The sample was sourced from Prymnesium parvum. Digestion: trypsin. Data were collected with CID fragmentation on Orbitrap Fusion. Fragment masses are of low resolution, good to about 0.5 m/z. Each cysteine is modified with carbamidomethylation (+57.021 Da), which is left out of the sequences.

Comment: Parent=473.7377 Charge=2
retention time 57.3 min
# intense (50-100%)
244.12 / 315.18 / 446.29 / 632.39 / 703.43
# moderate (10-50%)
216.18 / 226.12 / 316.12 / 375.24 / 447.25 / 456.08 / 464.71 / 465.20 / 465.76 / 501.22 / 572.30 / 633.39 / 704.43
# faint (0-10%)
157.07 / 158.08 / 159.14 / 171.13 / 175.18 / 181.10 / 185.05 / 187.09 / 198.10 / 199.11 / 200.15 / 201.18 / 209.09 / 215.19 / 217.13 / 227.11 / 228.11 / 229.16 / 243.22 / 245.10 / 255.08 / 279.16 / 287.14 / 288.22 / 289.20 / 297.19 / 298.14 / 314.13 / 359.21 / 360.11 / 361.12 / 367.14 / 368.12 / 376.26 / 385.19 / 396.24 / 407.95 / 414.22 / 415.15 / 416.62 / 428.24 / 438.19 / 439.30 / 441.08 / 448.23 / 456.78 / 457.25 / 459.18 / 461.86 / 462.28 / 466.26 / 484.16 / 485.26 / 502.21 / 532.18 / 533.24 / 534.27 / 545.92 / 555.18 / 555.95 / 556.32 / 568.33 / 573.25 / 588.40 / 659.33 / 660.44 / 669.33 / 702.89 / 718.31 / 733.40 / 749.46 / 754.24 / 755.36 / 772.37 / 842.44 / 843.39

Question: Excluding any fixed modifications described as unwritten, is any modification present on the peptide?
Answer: The answer is no.

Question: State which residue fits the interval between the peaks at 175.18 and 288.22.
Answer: For a gap of 113.04, the match is leucine or isoleucine (L/I), with residue mass 113.08.

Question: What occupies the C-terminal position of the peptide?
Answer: Arginine, i.e. R.

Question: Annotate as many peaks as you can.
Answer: 175.18 (y1) | 288.22 (y2) | 375.24 (y3) | 446.29 (y4) | 632.39 (y5) | 703.43 (y6) | 244.12 (b2) | 315.18 (b3) | 501.22 (b4) | 572.30 (b5) | 659.33 (b6) | 772.37 (b7) | 157.07 (y1-H2O) | 226.12 (b2-H2O) | 297.19 (b3-H2O) | 298.14 (b3-NH3) | 484.16 (b4-NH3) | 555.18 (b5-NH3) | 216.18 (a2) | 287.14 (a3) | 465.20 (prec-H2O²⁺) | 376.26 (y3 M+1) | 447.25 (y4 M+1) | 485.26 (b4-NH3 M+1) | 502.21 (b4 M+1) | 573.25 (b5 M+1) | 633.39 (y5 M+1) | 660.44 (b6 M+1) | 704.43 (y6 M+1)

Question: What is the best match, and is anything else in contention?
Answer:
1. NEAWASIR: almost certain, 99%

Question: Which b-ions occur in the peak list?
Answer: b2, b3, b4, b5, b6 and b7.

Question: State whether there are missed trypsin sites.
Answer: None.

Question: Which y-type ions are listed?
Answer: y1, y2, y3, y4, y5 and y6.